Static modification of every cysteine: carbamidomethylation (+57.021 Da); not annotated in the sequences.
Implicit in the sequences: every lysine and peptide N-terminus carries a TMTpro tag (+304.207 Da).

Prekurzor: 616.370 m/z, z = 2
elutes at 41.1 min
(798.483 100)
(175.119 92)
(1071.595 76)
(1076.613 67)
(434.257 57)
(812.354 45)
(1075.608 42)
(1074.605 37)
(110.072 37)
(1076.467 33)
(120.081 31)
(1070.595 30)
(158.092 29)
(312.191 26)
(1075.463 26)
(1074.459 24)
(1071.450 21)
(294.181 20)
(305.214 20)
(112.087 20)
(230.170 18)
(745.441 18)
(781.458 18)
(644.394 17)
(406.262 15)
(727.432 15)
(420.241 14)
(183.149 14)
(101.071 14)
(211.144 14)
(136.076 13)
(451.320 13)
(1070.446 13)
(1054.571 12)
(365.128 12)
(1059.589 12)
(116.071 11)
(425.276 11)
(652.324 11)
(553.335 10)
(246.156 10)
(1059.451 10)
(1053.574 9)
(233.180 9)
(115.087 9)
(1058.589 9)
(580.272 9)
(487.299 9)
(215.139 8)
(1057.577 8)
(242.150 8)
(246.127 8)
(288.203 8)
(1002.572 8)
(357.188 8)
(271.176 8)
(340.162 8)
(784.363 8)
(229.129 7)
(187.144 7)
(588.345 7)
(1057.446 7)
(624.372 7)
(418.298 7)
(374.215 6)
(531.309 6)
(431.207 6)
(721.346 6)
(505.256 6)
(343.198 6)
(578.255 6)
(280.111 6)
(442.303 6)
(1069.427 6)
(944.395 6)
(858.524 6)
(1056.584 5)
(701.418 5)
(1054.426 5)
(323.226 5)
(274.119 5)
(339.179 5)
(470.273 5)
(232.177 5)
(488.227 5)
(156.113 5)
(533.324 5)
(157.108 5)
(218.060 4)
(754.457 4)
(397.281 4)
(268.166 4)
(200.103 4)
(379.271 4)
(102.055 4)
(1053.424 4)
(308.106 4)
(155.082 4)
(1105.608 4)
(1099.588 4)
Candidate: EPLTLQAR (prob. 0.99)
PTMs: only the fixed ones | Molecular formula: C48[13C]7H95N13[15N]2O16 | Share of listed intensity explained: 38% | Backbone bonds with an ion: 7 of 7 | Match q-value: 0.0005 | Precursor neutral mass: 1230.725 Da | Stretches of unproven order: none
Peak assignments: 101.07 [Imm-Q], 102.06 [Imm-E], 112.09 [Imm-R-NH3], 157.11 [y1-H2O], 158.09 [y1-NH3], 175.12 [y1], 229.13 [y2-NH3], 246.16 [y2], 294.18 [int. PLT-H2O], 305.21 [intact tag], 312.19 [int. PLT], 343.20 [int. TLQ], 357.19 [y3-NH3], 374.22 [y3], 406.26 [a1], 425.28 [int. PLTL], 434.26 [b1], 470.27 [y4-NH3], 487.30 [y4], 531.31 [b2], 553.34 [int. PLTLQ], 588.35 [y5], 624.37 [int. PLTLQA], 644.39 [b3], 727.43 [b4-H2O], 745.44 [b4], 781.46 [y7-NH3], 798.48 [y7], 858.52 [b5]
Looks chimeric with: DCFGCLR/2 at m/z 616.30, with 288.20 [y2], 505.26 [y4], 580.27 [b2], 652.32 [y5], 784.36 [b4], 812.35 [y6], 944.40 [b5]

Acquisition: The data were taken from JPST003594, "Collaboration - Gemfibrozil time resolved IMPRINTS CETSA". Taxonomy: Homo sapiens. Proteins were cut into peptides with trypsin. The spectra come from Q Exactive, and fragmentation was by HCD.